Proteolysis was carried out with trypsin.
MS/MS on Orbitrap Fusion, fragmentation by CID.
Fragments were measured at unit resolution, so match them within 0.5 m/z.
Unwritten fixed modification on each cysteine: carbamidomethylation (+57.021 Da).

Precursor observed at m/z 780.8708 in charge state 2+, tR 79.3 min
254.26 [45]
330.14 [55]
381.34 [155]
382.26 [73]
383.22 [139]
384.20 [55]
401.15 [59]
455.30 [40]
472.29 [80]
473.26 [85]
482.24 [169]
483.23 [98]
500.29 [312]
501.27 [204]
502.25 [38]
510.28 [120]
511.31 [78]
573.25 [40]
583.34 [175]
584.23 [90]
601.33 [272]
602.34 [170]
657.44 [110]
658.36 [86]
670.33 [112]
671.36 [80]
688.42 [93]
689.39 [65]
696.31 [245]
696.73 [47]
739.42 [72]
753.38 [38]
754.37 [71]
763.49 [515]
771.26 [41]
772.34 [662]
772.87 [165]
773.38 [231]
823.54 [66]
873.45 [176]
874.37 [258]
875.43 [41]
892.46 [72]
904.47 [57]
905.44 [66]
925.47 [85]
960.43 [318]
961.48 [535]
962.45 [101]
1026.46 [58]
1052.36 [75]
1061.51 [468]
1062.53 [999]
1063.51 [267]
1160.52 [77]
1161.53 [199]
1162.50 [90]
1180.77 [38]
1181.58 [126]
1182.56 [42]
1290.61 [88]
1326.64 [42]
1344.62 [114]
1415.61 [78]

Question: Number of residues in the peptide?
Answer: Residues: 14.

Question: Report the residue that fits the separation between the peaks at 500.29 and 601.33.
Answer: Here the gap is 101.04, a match for threonine (T) with its residue mass of 101.05.

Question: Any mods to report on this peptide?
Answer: No, none.

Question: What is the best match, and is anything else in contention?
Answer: GITEVTSTDFEYAK 0.99

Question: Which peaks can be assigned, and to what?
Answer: b3-H2O at 254.26, y3 at 381.34, b4-H2O at 383.22, b4 at 401.15, a5 at 472.29, b5-H2O at 482.24, b5 at 500.29, y4 at 510.28, a6 at 573.25, b6-H2O at 583.34, b6-H2O 13C at 584.23, b6 at 601.33, y5 at 657.44, b7-H2O at 670.33, b7 at 688.42, y12²⁺ at 696.31, y6-H2O at 754.37, y7 at 873.45, b9 at 904.47, y8 at 960.43, y9 at 1061.51, y10 at 1160.52, b12-NH3 at 1326.64

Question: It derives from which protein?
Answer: Homoserine dehydrogenase (AB1Y20_001378, A0AB34KCE0), residues 273 to 286.

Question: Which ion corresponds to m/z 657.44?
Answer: The ion at m/z 657.44 is y5, corresponding to the last 5 residues (FEYAK), charge 1+.